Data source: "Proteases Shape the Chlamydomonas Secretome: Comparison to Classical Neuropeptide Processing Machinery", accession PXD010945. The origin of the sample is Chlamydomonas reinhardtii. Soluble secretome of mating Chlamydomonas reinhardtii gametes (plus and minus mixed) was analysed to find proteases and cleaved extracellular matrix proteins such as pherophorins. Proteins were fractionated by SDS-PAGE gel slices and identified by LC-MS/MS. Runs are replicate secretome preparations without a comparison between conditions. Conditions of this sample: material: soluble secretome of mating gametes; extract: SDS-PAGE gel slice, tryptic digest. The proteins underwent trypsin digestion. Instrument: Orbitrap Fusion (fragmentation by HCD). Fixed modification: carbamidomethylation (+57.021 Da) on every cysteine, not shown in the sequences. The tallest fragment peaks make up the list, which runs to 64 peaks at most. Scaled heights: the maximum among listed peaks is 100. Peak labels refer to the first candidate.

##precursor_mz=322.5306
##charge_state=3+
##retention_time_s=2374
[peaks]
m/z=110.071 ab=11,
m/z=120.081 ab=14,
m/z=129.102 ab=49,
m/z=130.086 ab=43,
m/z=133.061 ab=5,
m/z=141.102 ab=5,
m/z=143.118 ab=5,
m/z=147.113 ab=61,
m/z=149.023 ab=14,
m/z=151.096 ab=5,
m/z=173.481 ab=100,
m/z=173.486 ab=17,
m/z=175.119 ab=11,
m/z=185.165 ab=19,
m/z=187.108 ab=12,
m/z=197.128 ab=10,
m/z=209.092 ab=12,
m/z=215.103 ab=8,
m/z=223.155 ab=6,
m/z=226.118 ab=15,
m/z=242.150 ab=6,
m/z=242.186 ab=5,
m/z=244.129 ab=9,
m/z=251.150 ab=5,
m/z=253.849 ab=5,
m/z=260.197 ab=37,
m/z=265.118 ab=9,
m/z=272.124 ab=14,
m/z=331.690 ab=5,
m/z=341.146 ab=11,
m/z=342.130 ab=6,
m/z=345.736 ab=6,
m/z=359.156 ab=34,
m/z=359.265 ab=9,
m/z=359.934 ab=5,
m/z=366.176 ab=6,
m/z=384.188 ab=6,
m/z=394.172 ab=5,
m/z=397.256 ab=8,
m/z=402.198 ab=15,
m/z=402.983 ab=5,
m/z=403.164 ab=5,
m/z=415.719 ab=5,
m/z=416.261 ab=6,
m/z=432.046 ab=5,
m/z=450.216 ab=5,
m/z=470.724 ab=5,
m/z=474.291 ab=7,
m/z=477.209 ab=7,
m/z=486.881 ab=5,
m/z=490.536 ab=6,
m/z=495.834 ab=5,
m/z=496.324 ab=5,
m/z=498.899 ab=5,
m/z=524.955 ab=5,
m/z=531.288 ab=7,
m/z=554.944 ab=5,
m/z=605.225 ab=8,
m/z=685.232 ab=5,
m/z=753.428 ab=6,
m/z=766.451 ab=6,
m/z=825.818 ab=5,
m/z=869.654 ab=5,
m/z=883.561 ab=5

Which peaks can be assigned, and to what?
147.113 is y1, 260.197 is y2, 397.256 is y3, 496.324 is y4, 753.428 is y6, 129.102 is y1-H2O, 130.086 is y1-NH3, 242.186 is y2-H2O, 185.165 is a2, 366.176 is int(EVH), 110.071 is immonium H

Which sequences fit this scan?
VIQEVHIK, confident
Likely also present: DKDMDVLK, 3+, precursor 321.83. Ions: 244.129 is b2, 359.156 is b3, 359.265 is y3, 474.291 is y4, 605.225 is b5